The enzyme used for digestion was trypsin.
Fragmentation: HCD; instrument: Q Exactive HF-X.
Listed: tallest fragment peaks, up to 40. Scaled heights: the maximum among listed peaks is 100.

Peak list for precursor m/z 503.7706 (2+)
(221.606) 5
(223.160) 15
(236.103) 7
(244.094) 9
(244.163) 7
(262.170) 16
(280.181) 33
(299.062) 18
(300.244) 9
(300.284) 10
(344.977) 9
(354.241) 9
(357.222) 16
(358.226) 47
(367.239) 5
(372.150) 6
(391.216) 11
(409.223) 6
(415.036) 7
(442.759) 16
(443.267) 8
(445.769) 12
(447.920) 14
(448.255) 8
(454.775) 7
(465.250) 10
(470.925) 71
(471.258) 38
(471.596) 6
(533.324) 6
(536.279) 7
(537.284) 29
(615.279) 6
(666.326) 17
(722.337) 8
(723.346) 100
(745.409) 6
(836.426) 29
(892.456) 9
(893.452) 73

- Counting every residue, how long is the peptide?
  10 amino acid residues.

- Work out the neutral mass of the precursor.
  Take the m/z, subtract 1.00728, multiply what remains by 2, and you get 1005.527 Da.

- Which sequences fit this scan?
  * LGLGEGAEEK[Label:2H(4)] [firm, 99%]

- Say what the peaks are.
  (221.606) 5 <none>
(223.160) 15 <none>
(236.103) 7 <none>
(244.094) 9 <int. GEG>
(244.163) 7 <none>
(262.170) 16 <y2-H2O>
(280.181) 33 <y2>
(299.062) 18 <none>
(300.244) 9 <none>
(300.284) 10 <none>
(344.977) 9 <none>
(354.241) 9 <none>
(357.222) 16 <none>
(358.226) 47 <none>
(367.239) 5 <none>
(372.150) 6 <none>
(391.216) 11 <y3-H2O>
(409.223) 6 <y3>
(415.036) 7 <none>
(442.759) 16 <none>
(443.267) 8 <none>
(445.769) 12 <none>
(447.920) 14 <none>
(448.255) 8 <none>
(454.775) 7 <none>
(465.250) 10 <none>
(470.925) 71 <none>
(471.258) 38 <none>
(471.596) 6 <none>
(533.324) 6 <none>
(536.279) 7 <none>
(537.284) 29 <y5>
(615.279) 6 <none>
(666.326) 17 <y6>
(722.337) 8 <none>
(723.346) 100 <y7>
(745.409) 6 <none>
(836.426) 29 <y8>
(892.456) 9 <none>
(893.452) 73 <y9>

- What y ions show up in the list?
  y2, y3, y5, y6, y7, y8 and y9.

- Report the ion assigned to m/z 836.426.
  m/z: 836.426 | Ion: y8 | Description: the last 8 residues (LGEGAEEK), charge 1+